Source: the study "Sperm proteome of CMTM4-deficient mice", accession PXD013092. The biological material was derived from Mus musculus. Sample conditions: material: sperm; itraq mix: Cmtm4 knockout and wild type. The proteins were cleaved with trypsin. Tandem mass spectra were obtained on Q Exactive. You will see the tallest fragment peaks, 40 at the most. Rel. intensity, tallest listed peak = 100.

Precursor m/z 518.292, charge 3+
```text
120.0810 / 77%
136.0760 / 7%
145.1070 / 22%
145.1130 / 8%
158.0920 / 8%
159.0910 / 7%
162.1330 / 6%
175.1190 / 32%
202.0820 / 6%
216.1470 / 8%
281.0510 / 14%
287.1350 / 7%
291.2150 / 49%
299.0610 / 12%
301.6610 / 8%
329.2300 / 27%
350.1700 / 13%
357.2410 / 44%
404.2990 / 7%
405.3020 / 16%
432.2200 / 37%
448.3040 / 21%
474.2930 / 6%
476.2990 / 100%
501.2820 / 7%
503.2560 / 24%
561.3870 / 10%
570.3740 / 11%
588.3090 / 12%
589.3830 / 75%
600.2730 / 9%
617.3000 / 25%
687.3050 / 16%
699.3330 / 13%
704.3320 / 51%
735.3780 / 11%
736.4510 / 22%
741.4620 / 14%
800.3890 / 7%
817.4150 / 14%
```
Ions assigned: y1 +R at 175.12, y4 +GAE at 432.22, y5 +A at 503.26, y6 +N at 617.30, y7 +S at 704.33, y8 +L at 817.42, b1 +[iTRAQ4plex]-A at 216.15, b2 +I at 329.23, b3 +F at 476.30, b4 +I at 589.38, b5 +F at 736.45, y1-NH3 at 158.09, y2-NH3 at 287.14, y6-NH3 at 600.27, y7-NH3 at 687.31, y8-NH3 at 800.39, a3 at 448.30, a4 at 561.39, int. SN at 202.08, imm F at 120.08
ID: [iTRAQ4plex]-AIFIFLSNAGAER (near certain)
Chemical formula: C69[13C]3H113N18[15N]O19; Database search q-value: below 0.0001; Protein: Torsin-1A (Tor1a, Q9ER39); Position in protein: 202-214; Taxon: Mus musculus; Neutral mass: 1551.854 Da